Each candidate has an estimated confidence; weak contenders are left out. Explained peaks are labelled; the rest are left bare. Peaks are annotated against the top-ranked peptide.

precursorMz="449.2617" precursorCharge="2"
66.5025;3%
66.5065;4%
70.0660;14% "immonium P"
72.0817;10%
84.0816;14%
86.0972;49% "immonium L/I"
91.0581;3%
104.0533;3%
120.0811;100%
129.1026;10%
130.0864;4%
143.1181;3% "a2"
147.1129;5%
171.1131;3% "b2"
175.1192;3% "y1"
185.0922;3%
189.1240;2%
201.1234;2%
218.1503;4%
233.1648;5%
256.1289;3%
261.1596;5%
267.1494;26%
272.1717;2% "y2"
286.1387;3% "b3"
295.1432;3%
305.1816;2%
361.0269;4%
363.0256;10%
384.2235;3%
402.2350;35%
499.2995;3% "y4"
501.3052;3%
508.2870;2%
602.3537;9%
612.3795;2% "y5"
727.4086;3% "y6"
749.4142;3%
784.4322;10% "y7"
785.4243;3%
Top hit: IGDLNLPR [99%]
Chemical formula: C39H68N12O12
Calculated mass: 896.5080 Da
Precursor mass error: +1.0 ppm
Explained intensity: 25%
Protein: Rhodanese domain protein (Pden_0523, A1AZE1)

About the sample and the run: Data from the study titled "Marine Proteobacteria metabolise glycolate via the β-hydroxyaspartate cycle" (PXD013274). Species of origin: Paracoccus denitrificans PD1222. Proteolysis: trypsin. What were the spectra measured on? Q Exactive.